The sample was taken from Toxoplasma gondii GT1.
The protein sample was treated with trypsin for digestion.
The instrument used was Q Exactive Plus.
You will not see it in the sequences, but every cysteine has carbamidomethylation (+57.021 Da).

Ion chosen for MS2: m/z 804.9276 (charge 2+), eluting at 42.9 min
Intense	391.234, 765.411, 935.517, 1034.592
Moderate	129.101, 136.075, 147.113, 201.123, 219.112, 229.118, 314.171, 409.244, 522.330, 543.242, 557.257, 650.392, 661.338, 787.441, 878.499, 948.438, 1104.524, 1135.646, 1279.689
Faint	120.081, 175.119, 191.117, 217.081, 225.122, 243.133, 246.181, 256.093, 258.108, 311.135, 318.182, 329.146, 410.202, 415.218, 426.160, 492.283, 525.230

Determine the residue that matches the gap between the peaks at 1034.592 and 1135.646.
The gap amounts to 101.054; the matching residue is threonine (T) at residue mass 101.048.

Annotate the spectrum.
147.113 = y_1 | 246.181 = y_2 | 409.244 = y_3 | 522.330 = y_4 | 650.392 = y_6 | 765.411 = y_7 | 878.499 = y_8 | 935.517 = y_9 | 1034.592 = y_10 | 1135.646 = y_11 | 1279.689 = y_13 | 229.118 = b_2 | 129.101 = y_1-H2O | 391.234 = y_3-H2O | 557.257 = b_6-H2O | 201.123 = a_2 | 217.081 = int(DT) | 136.075 = imm(Y)

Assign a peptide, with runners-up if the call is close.
LDTGSTVGIDGALYVK (almost certain)

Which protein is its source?
Hexokinase (HXK, Q969A8), residues 410 to 425.